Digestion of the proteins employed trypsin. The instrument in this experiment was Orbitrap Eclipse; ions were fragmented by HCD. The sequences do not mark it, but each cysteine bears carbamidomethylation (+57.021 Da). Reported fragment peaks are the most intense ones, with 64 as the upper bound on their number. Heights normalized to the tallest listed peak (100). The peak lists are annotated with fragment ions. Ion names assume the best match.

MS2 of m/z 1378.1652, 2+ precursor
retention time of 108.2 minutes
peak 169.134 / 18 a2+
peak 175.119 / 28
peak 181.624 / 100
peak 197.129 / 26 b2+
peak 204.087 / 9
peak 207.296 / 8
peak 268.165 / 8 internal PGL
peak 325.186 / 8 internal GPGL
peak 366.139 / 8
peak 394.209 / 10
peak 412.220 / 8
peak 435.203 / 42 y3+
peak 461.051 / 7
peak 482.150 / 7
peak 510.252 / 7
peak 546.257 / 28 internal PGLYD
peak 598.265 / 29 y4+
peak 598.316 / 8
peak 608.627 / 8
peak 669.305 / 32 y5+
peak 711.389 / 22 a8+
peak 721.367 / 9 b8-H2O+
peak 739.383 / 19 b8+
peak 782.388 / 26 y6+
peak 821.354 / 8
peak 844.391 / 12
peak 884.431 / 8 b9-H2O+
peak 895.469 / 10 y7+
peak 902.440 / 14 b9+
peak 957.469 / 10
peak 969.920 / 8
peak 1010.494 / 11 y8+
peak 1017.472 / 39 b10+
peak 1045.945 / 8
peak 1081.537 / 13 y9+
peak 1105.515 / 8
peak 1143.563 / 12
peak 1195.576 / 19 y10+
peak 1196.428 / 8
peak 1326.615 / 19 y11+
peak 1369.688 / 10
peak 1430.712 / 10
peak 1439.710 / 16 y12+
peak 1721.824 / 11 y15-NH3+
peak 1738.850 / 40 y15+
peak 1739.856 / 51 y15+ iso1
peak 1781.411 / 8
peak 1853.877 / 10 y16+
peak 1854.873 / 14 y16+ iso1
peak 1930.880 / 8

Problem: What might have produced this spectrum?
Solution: PVMSGPGLYDPTTIMNADILAYCQK (almost certain)

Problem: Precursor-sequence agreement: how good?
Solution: The computed m/z is 1378.1606; the error is therefore +3.3 ppm.